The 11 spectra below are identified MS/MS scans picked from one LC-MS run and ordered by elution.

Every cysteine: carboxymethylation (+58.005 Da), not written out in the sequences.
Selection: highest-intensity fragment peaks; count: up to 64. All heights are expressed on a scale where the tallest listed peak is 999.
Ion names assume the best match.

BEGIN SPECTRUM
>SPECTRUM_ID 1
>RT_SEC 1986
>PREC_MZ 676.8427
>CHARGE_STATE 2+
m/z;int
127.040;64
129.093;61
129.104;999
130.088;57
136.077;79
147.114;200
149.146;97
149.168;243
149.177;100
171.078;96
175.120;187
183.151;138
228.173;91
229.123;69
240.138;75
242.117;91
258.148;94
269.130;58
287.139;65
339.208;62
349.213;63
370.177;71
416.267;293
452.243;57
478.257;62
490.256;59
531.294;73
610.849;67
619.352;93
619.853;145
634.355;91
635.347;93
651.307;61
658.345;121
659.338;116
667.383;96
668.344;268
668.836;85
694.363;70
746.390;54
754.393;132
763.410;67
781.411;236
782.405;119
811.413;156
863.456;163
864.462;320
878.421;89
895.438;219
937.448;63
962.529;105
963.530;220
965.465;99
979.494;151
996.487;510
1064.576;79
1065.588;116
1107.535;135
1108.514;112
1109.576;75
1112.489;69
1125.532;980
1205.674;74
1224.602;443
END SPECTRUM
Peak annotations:
- 136.077: imm Y
- 175.120: y1+
- 228.173: b2+
- 339.208: b3-H2O+
- 416.267: y3+
- 531.294: y4+
- 659.338: b6+
- 668.344: prec-NH3++
- 694.363: y5+
- 895.438: y7+
- 996.487: y8+
- 1108.514: y9-NH3+
- 1125.532: y9+
- 1224.602: y10+
Match: KVETNSYDIQR
Certainty: secure
Modifications: none
Precursor mass error: -1.7 ppm
Measured neutral mass: 1351.671 Da

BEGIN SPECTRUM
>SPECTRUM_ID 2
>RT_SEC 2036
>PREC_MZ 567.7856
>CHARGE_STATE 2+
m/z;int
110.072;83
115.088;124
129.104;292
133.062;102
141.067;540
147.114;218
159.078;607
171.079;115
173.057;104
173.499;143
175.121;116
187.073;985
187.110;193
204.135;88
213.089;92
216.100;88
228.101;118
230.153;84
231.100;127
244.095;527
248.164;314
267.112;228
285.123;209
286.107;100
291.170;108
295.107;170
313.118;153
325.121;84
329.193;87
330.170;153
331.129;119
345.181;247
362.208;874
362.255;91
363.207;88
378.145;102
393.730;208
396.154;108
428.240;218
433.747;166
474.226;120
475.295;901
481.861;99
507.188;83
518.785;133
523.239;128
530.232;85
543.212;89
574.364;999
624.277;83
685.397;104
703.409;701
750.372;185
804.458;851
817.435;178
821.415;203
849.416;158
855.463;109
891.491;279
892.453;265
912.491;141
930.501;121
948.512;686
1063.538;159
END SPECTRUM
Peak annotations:
- 129.104: y1-H2O+
- 147.114: y1+
- 159.078: a2+
- 173.057: int. DG
- 187.073: b2+
- 213.089: int. TE-H2O
- 216.100: a3+
- 230.153: y2-H2O+
- 231.100: int. TE
- 244.095: b3+
- 248.164: y2+
- 313.118: b4-H2O+
- 330.170: int. TEV
- 331.129: b4+
- 345.181: y3-NH3+
- 362.208: y3+
- 393.730: y7-H2O++
- 475.295: y4+
- 543.212: b6-H2O+
- 574.364: y5+
- 685.397: y6-H2O+
- 703.409: y6+
- 804.458: y7+
- 891.491: y8+
- 930.501: y9-H2O+
- 948.512: y9+
- 1063.538: y10+
Match: ADGSTEVINTK
Certainty: secure
Modifications: none
Precursor mass error: +0.2 ppm
Measured neutral mass: 1133.557 Da

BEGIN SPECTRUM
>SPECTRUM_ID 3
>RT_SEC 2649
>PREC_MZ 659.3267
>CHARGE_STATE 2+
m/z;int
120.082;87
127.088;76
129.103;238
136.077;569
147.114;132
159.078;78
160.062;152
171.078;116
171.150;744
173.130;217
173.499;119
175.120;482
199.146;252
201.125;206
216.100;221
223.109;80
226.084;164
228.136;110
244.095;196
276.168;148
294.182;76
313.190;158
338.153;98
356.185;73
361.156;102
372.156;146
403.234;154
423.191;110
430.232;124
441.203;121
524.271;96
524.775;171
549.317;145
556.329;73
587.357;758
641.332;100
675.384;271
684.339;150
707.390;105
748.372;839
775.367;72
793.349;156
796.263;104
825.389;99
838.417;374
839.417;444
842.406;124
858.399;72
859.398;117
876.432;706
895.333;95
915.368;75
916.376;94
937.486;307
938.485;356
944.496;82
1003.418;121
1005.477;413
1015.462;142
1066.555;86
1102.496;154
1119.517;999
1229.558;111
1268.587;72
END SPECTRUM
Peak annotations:
- 171.150: a2+
- 175.120: y1+
- 199.146: b2+
- 216.100: int. NE-CO
- 226.084: int. NE-H2O
- 244.095: int. NE
- 276.168: y2+
- 294.182: y5++
- 313.190: b3+
- 372.156: int. NEQ
- 587.357: y5+
- 748.372: y6+
- 859.398: y7-NH3+
- 876.432: y7+
- 1005.477: y8+
- 1102.496: y9-NH3+
- 1119.517: y9+
Match: VVNEQCPTITR
Certainty: secure
Modifications: only the fixed ones
Precursor mass error: -0.5 ppm
Measured neutral mass: 1316.639 Da

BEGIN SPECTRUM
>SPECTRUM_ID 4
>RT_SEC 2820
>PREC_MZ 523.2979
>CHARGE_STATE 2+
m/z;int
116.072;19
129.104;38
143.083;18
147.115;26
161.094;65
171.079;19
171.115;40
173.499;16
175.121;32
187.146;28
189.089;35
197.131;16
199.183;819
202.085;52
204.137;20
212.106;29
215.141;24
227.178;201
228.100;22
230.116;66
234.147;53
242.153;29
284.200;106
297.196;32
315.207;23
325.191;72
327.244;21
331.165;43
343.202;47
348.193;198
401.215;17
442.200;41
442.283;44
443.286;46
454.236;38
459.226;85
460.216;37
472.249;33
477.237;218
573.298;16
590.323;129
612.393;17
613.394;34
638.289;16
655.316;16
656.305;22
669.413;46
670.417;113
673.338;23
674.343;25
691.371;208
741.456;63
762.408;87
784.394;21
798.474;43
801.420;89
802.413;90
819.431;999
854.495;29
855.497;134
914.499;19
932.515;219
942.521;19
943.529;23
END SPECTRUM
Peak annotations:
- 129.104: y1-H2O+
- 147.115: y1+
- 171.115: int. LG
- 187.146: int. TI-CO
- 197.131: int. TI-H2O
- 199.183: a2+
- 202.085: int. NS
- 212.106: int. GAT-H2O
- 215.141: int. TI
- 227.178: b2+
- 230.116: int. GAT
- 234.147: y2+
- 242.153: int. LGA
- 284.200: b3+
- 331.165: y3-NH3+
- 343.202: int. LGAT
- 348.193: y3+
- 401.215: y8-H2O++
- 459.226: y4-H2O+
- 477.237: y4+
- 573.298: y5-NH3+
- 590.323: y5+
- 674.343: y6-NH3+
- 691.371: y6+
- 762.408: y7+
- 801.420: y8-H2O+
- 819.431: y8+
- 914.499: y9-H2O+
- 932.515: y9+
Match: ILGATIENSK
Certainty: secure
Modifications: none
Precursor mass error: -0.3 ppm
Measured neutral mass: 1044.581 Da
Probable co-eluting peptide: TSGGAGGLGPLR, 2+, precursor 521.79. Ions: y1+ 175.121, b2+ 189.089, y4+ 442.283, y6+ 612.393, y7+ 669.413, y10+ 854.495

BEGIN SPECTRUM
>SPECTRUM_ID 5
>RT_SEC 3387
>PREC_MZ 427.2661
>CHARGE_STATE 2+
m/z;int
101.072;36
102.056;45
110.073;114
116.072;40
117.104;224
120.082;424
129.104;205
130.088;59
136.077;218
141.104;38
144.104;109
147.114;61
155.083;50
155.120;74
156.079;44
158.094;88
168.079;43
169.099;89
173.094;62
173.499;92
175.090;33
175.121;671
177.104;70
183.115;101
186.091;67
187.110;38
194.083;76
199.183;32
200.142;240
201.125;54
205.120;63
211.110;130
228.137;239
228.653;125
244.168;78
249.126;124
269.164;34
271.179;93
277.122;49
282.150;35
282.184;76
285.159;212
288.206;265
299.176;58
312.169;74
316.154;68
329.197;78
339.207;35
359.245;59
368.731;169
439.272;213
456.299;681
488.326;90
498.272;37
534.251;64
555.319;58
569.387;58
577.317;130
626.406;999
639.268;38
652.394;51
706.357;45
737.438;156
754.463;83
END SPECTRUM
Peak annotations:
- 101.072: imm Q
- 141.104: int. PA-CO
- 158.094: y1-NH3+
- 169.099: int. PA
- 175.121: y1+
- 186.091: int. QG
- 200.142: a2+
- 211.110: b2-NH3+
- 228.137: b2+
- 228.653: y4++
- 271.179: y2-NH3+
- 282.184: int. LPA
- 285.159: b3+
- 288.206: y2+
- 299.176: int. QGL
- 339.207: int. GLPA
- 359.245: y3+
- 439.272: y4-NH3+
- 456.299: y4+
- 569.387: y5+
- 626.406: y6+
- 737.438: y7-NH3+
- 754.463: y7+
Match: VQGLPALR
Certainty: secure
Modifications: none
Precursor mass error: -0.6 ppm
Measured neutral mass: 852.518 Da

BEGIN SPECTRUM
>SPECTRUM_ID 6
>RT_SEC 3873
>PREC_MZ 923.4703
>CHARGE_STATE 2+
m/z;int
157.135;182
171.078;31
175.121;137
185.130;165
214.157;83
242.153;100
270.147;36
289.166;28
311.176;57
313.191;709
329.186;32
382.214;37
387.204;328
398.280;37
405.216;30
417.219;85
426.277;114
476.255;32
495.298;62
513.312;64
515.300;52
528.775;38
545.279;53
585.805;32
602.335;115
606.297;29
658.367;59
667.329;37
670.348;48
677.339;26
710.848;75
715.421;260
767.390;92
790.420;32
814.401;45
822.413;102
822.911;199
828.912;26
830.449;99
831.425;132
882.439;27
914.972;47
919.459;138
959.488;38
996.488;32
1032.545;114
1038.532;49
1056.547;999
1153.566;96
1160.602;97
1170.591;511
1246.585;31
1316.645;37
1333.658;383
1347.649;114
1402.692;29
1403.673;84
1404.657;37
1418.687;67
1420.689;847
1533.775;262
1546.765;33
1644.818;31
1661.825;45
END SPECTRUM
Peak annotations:
- 157.135: a2+
- 175.121: y1+
- 185.130: b2+
- 214.157: int. IQ-CO
- 242.153: int. IQ
- 311.176: int. QIS-H2O
- 313.191: b3+
- 329.186: int. QIS
- 387.204: y3+
- 398.280: a4+
- 426.277: b4+
- 495.298: b5-H2O+
- 513.312: b5+
- 515.300: y4+
- 528.775: y9++
- 585.805: y10++
- 602.335: y5+
- 658.367: b6-H2O+
- 667.329: y11++
- 670.348: int. PEDLSK
- 710.848: y12++
- 715.421: y6+
- 767.390: y13++
- 790.420: b7+
- 822.413: y14-H2O++
- 822.911: y14-NH3++
- 830.449: y7+
- 831.425: y14++
- 914.972: prec-NH3++
- 959.488: y8+
- 1038.532: y9-H2O+
- 1056.547: y9+
- 1153.566: y10-NH3+
- 1170.591: y10+
- 1333.658: y11+
- 1402.692: y12-H2O+
- 1403.673: y12-NH3+
- 1420.689: y12+
- 1533.775: y13+
- 1644.818: y14-NH3+
- 1661.825: y14+
Match: AIQISYNPEDLSKPDR
Certainty: secure
Modifications: none
Precursor mass error: -0.4 ppm
Measured neutral mass: 1844.926 Da

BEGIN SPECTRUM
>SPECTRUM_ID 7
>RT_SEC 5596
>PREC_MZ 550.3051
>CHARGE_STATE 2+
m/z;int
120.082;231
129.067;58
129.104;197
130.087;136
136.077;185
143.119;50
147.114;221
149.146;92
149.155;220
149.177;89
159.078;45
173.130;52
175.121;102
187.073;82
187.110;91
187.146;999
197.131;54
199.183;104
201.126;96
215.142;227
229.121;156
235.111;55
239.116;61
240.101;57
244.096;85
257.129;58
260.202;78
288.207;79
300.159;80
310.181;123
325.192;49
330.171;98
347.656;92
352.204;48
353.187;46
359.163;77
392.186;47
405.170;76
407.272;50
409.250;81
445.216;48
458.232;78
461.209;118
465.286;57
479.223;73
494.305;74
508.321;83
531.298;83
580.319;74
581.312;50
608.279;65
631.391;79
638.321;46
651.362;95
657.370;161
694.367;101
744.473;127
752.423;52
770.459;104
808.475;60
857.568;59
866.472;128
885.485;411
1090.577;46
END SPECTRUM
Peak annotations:
- 120.082: imm F
- 129.104: y1-H2O+
- 130.087: y1-NH3+
- 136.077: imm Y
- 147.114: y1+
- 187.146: a2+
- 197.131: b2-H2O+
- 201.126: int. LD-CO
- 215.142: b2+
- 229.121: int. LD
- 235.111: int. SF
- 260.202: y2+
- 330.171: b3+
- 392.186: int. DIY
- 407.272: y3+
- 479.223: int. DIYS
- 494.305: y4+
- 657.370: y5+
- 770.459: y6+
- 885.485: y7+
Match: TLDIYSFIK
Certainty: secure
Modifications: none
Precursor mass error: -0.4 ppm
Measured neutral mass: 1098.596 Da

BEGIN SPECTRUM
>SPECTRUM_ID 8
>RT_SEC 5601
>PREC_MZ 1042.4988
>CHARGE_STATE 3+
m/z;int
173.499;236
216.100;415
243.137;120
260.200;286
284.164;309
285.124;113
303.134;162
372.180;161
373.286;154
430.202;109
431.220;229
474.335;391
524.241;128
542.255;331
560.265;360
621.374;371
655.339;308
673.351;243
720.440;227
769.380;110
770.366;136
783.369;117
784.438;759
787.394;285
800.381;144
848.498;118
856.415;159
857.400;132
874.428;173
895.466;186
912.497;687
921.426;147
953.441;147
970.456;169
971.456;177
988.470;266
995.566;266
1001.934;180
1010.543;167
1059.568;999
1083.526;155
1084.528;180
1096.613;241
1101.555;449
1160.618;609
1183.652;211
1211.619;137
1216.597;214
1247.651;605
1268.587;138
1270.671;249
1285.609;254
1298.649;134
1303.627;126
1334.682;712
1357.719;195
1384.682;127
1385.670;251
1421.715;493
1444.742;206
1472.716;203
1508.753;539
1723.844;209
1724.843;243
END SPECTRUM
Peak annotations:
- 216.100: int. SQ
- 243.137: int. IE
- 260.200: y2+
- 284.164: b3-H2O+
- 285.124: int. SQS-H2O
- 303.134: int. SQS
- 372.180: int. IEE
- 373.286: y3+
- 430.202: int. SNID
- 431.220: b4+
- 474.335: y4+
- 542.255: b5-H2O+
- 560.265: b5+
- 621.374: y5+
- 655.339: b6-H2O+
- 673.351: b6+
- 720.440: y6-CH4SO+
- 769.380: b7-H2O+
- 770.366: b7-NH3+
- 784.438: y6+
- 787.394: b7+
- 848.498: y7-CH4SO+
- 856.415: b8-H2O+
- 857.400: b8-NH3+
- 874.428: b8+
- 895.466: y7-NH3+
- 912.497: y7+
- 970.456: b9-H2O+
- 971.456: b9-H2O+ isotope
- 988.470: b9+
- 995.566: y8-CH4SO+
- 1059.568: y8+
- 1084.528: b10-NH3+
- 1096.613: y9-CH4SO+
- 1101.555: b10+
- 1160.618: y9+
- 1183.652: y10-CH4SO+
- 1247.651: y10+
- 1285.609: b12-H2O+
- 1303.627: b12+
- 1334.682: y11+
- 1357.719: y12-CH4SO+
- 1384.682: b13-H2O+
- 1385.670: b13-NH3+
- 1421.715: y12+
- 1444.742: y13-CH4SO+
- 1508.753: y13+
- 1723.844: y15+
- 1724.843: y15+ isotope
Match: TSIEELNSNIDSVSQSSSSTFQYM[+15.9949]TLLK
Certainty: secure
Modifications: oxidation on M24
Precursor mass error: -0.4 ppm
Measured neutral mass: 3124.475 Da

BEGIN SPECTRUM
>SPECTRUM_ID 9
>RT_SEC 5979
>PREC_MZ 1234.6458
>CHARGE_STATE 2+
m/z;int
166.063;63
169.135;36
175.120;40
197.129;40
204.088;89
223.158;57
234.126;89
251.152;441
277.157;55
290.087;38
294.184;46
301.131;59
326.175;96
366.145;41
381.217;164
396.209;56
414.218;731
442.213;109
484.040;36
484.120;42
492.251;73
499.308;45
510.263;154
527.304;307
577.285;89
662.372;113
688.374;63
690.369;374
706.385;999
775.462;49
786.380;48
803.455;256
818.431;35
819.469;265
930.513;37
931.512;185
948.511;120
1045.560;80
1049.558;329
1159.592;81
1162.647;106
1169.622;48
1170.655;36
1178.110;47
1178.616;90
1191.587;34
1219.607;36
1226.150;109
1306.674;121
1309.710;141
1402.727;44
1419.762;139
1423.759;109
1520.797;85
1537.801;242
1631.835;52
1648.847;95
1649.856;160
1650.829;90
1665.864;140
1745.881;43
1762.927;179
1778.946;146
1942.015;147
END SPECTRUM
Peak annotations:
- 169.135: int. PV-CO
- 197.129: int. PV
- 223.158: a2+
- 251.152: b2+
- 277.157: y2-NH3+
- 294.184: y2+
- 301.131: int. HY
- 326.175: int. PVE
- 381.217: y3+
- 396.209: b3-H2O+
- 414.218: b3+
- 492.251: y4-H2O+
- 499.308: a4+
- 510.263: y4+
- 527.304: b4+
- 577.285: int. HYLY
- 662.372: a5+
- 688.374: y6-H2O+
- 690.369: b5+
- 706.385: y6+
- 775.462: a6+
- 803.455: b6+
- 819.469: y7+
- 931.512: b7+
- 948.511: y8+
- 1045.560: b8+
- 1049.558: y9+
- 1159.592: b9+
- 1162.647: y10+
- 1178.110: y19++
- 1178.616: y19++ isotope
- 1226.150: prec-NH3++
- 1306.674: b10+
- 1309.710: y11+
- 1402.727: b11-NH3+
- 1419.762: b11+
- 1423.759: y12+
- 1520.797: b12+
- 1537.801: y13+
- 1631.835: b13-H2O+
- 1648.847: y14-NH3+
- 1649.856: b13+
- 1665.864: y14+
- 1762.927: b14+
- 1778.946: y15+
- 1942.015: y16+
Match: IHYLYLQNNFITELPVESFK
Certainty: secure
Modifications: none
Precursor mass error: -0.7 ppm
Protein match: Proline and arginine rich end leucine rich repeat protein (PRELP, A0A8D0N186)
Measured neutral mass: 2467.277 Da

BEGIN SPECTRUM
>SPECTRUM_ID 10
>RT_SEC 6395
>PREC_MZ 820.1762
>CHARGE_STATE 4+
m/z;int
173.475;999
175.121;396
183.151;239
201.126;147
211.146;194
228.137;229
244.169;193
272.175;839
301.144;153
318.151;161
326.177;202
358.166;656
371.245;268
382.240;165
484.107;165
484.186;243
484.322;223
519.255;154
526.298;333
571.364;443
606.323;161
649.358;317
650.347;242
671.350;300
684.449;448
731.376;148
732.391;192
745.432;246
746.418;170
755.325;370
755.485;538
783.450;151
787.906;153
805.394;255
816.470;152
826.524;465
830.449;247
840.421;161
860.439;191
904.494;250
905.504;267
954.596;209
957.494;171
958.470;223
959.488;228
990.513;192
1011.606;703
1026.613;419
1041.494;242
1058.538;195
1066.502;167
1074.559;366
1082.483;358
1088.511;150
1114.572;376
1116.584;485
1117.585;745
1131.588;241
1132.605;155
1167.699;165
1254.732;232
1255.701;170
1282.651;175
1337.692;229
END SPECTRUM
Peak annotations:
- 175.121: y1+
- 228.137: b2+
- 272.175: y2+
- 371.245: y3+
- 571.364: y5+
- 650.347: b13++
- 684.449: y6+
- 755.485: y7+
- 826.524: y8+
- 957.494: b9-H2O+
- 958.470: b9-NH3+
- 1011.606: y10+
- 1074.559: b10+
- 1114.572: b11-NH3+
- 1131.588: b11+
- 1167.699: y12+
- 1254.732: y13+
- 1282.651: b13-NH3+
Match: QVALVHDPDVGPAYEFDGISGVGQAALSLVPR
Certainty: probable
Modifications: none
Precursor mass error: -0.7 ppm
Measured neutral mass: 3276.676 Da

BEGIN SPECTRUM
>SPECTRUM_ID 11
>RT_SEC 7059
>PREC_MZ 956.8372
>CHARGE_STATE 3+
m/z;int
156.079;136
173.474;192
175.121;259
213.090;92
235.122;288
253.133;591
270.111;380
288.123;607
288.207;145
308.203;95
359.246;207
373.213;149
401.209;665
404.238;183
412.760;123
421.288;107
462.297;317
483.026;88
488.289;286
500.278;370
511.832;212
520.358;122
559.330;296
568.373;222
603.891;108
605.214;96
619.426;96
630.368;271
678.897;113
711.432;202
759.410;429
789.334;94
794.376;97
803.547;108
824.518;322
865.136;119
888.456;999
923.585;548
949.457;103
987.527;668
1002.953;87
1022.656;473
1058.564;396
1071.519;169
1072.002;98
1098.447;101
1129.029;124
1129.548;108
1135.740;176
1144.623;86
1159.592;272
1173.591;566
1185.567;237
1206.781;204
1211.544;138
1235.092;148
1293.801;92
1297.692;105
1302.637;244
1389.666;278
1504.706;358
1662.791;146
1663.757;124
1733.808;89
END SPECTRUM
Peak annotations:
- 175.121: y1+
- 288.207: y2+
- 308.203: int. PPI
- 359.246: y3+
- 404.238: b3+
- 412.760: b7++
- 421.288: int. PPIL
- 462.297: b8++
- 488.289: y4+
- 511.832: b9++
- 520.358: int. PPILV
- 559.330: y5+
- 568.373: b10++
- 603.891: b11++
- 619.426: int. PPILVV
- 630.368: y6+
- 711.432: b6+
- 759.410: y7+
- 824.518: b7+
- 888.456: y8+
- 923.585: b8+
- 987.527: y9+
- 1022.656: b9+
- 1058.564: y10+
- 1135.740: b10+
- 1173.591: y11+
- 1206.781: b11+
- 1293.801: b12+
- 1297.692: y25-H2O++
- 1302.637: y12+
- 1389.666: y13+
- 1504.706: y14+
- 1733.808: y17+
Match: KQFPPILVVLASADSEDAVEEAAEALR
Certainty: secure
Modifications: none
Precursor mass error: -0.7 ppm
Measured neutral mass: 2867.490 Da

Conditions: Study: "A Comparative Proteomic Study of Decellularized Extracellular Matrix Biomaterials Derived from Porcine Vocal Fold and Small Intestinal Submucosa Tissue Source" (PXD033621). The biological source of the sample is Sus scrofa. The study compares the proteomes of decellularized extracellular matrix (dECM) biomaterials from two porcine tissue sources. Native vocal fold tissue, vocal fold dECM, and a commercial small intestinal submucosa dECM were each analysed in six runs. The sample: material: small intestinal submucosa; treatment: decellularized (commercial). The protease here was trypsin. The spectra were recorded on Orbitrap Fusion.